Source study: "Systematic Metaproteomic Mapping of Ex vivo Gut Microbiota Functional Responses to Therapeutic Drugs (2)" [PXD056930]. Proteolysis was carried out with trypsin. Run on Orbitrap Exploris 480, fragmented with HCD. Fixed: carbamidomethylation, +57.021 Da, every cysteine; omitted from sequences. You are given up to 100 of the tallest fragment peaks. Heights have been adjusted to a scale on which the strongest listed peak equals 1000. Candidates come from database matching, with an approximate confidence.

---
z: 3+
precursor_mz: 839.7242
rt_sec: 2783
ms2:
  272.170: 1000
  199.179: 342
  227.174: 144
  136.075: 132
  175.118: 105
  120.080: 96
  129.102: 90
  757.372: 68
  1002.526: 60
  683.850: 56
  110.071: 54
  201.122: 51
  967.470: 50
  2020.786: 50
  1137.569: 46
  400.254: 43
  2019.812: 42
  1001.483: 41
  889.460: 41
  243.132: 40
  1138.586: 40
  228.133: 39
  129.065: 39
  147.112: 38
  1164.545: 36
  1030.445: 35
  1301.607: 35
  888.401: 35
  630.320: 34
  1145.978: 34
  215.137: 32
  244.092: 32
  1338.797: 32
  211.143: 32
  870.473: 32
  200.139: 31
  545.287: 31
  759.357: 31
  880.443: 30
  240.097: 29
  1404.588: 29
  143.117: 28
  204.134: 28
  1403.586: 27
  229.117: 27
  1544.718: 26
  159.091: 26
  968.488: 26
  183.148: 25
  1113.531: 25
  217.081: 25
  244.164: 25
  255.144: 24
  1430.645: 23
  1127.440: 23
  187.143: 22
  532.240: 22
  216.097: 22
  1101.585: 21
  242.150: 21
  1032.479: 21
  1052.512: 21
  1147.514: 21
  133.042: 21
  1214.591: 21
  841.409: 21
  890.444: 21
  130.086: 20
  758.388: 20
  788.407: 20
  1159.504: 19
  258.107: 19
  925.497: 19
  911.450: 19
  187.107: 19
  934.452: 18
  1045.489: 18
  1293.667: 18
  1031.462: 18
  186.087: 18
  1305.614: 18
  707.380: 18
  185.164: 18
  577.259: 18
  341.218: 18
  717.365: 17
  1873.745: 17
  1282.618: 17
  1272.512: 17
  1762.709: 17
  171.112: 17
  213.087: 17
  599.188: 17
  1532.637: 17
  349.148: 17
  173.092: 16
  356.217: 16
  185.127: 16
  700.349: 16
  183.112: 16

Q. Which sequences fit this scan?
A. {"IIEQDDEMLEHYLEEGSVDPR": "99%"}

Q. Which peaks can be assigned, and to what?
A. 175.118 [y1 +R] | 272.170 [y2 +P] | 630.320 [y6] | 759.357 [y7 +E] | 888.401 [y8 +E] | 1001.483 [y9 +L] | 1164.545 [y10 +Y] | 1301.607 [y11 +H] | 1430.645 [y12 +E] | 1145.978 [y19++] | 227.174 [b2 +II] | 356.217 [b3 +E] | 255.144 [y2-NH3] | 1147.514 [y10-NH3] | 199.179 [a2] | 187.107 [int(SV)] | 213.087 [int(DP)] | 215.137 [int(IE-CO)] | 216.097 [int(QD-CO)] | 240.097 [int(EQ-H2O)] | 243.132 [int(IE)] | 244.092 [int(QD)] | 258.107 [int(EQ)] | 110.071 [immonium H] | 136.075 [immonium Y]

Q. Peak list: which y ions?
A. y1, y2, y6, y7, y8, y9, y10, y11, y12 and y19.

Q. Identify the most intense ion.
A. m/z 272.170 is assigned as y2, that is, the last 2 residues (PR), charge 1+.